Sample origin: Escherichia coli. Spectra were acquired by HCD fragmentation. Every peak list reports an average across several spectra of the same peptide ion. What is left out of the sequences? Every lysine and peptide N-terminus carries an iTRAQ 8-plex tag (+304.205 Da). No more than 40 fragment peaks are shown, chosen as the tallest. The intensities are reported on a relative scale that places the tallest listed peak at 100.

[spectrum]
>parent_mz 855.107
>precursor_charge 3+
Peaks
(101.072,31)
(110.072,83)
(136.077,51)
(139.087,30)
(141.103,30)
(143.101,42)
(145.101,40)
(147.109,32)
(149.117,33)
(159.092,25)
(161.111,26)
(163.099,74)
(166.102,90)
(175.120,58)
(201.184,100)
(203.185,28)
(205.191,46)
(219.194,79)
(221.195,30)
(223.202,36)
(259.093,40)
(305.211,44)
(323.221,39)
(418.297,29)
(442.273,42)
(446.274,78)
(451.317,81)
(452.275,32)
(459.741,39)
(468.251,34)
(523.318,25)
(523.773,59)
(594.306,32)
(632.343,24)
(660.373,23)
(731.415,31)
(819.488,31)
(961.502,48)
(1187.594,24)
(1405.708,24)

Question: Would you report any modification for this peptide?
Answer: No, none.

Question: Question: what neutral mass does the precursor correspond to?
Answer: Mass (neutral) 2562.299 Da, computed as (m/z − 1.00728) × 3.

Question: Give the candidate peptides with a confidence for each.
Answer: FAHSNGQLNDTLTEVADGTLR
Reliability: 0.99
Other contenders: n/a

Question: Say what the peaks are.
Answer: 175.120 = y1, 446.274 = y4, 632.343 = y6, 731.415 = y7, 961.502 = y9, 452.275 = b1, 523.318 = b2, 660.373 = b3, 459.741 = b6²⁺, 523.773 = b7²⁺, 101.072 = Imm-Q, 110.072 = Imm-H, 305.211 = tag ion

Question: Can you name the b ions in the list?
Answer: b1, b2, b3, b6 and b7.

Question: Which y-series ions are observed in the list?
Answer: y1, y4, y6, y7 and y9.